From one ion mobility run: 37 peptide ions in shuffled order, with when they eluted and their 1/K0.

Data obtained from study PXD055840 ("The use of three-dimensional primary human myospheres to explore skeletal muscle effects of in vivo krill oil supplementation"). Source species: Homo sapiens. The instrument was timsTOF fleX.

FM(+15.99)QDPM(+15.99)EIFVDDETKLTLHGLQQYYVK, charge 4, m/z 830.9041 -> 1/K0 1.043, RT 37.0 min
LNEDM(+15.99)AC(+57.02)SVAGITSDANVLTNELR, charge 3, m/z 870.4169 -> 1/K0 1.107, RT 35.5 min
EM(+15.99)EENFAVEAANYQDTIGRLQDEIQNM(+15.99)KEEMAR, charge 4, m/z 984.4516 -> 1/K0 1.036, RT 36.5 min
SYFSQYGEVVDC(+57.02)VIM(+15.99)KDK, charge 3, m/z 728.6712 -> 1/K0 0.970, RT 34.2 min
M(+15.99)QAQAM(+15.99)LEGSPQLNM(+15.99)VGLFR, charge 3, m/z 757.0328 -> 1/K0 0.978, RT 32.1 min
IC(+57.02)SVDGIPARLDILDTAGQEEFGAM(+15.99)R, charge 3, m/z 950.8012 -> 1/K0 1.020, RT 35.6 min
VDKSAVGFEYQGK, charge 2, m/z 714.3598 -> 1/K0 0.951, RT 20.5 min
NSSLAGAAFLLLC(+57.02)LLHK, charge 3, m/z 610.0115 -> 1/K0 0.913, RT 42.1 min
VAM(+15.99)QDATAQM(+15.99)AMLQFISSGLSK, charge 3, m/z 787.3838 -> 1/K0 0.896, RT 41.6 min
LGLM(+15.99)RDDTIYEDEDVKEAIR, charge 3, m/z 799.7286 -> 1/K0 1.003, RT 24.2 min
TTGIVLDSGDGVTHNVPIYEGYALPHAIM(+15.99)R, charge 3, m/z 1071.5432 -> 1/K0 1.156, RT 32.1 min
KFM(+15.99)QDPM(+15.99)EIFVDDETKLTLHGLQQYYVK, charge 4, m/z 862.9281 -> 1/K0 1.053, RT 34.6 min
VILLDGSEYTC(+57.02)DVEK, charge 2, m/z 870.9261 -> 1/K0 1.073, RT 29.2 min
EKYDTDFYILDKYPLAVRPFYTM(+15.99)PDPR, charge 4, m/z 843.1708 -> 1/K0 1.064, RT 35.4 min
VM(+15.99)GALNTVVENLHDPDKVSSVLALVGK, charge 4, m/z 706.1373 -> 1/K0 0.898, RT 38.1 min
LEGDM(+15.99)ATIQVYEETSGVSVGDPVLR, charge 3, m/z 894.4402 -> 1/K0 1.088, RT 33.9 min
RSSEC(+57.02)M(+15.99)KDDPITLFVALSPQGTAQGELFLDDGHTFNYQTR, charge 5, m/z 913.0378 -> 1/K0 1.100, RT 38.5 min
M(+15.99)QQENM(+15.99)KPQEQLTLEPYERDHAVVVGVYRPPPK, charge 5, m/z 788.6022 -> 1/K0 0.984, RT 23.5 min
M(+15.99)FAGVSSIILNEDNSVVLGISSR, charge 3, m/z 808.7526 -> 1/K0 1.016, RT 39.8 min
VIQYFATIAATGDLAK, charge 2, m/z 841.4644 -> 1/K0 1.149, RT 35.0 min
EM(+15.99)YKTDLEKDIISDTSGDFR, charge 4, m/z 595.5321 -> 1/K0 0.891, RT 29.1 min
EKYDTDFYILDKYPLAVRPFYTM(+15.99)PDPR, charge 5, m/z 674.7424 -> 1/K0 0.942, RT 35.4 min
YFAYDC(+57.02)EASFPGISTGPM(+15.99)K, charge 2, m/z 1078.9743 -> 1/K0 1.177, RT 32.0 min
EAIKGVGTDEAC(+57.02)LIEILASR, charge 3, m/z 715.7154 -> 1/K0 0.875, RT 37.7 min
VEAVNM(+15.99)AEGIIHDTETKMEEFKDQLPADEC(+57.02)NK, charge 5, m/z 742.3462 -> 1/K0 0.912, RT 35.8 min
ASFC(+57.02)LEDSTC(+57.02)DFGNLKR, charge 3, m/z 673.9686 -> 1/K0 0.871, RT 27.8 min
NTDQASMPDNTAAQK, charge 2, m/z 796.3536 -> 1/K0 0.962, RT 9.0 min
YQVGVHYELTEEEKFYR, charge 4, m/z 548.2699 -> 1/K0 0.872, RT 24.7 min
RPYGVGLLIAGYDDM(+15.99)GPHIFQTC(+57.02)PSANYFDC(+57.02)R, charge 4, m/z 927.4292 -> 1/K0 0.912, RT 36.1 min
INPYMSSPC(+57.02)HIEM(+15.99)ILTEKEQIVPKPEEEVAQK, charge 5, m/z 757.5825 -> 1/K0 0.990, RT 31.7 min
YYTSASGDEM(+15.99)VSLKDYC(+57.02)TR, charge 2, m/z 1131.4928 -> 1/K0 1.213, RT 20.8 min
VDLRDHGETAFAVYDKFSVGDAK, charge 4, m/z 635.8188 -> 1/K0 0.903, RT 28.3 min
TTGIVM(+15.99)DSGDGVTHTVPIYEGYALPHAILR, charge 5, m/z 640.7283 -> 1/K0 0.947, RT 32.8 min
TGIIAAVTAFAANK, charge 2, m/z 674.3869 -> 1/K0 1.024, RT 36.8 min
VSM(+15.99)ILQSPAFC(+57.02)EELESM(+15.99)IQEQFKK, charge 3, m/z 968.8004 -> 1/K0 0.997, RT 38.1 min
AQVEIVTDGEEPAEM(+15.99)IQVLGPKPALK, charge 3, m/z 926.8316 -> 1/K0 1.106, RT 30.9 min
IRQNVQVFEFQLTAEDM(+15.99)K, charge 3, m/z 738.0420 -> 1/K0 0.938, RT 30.5 min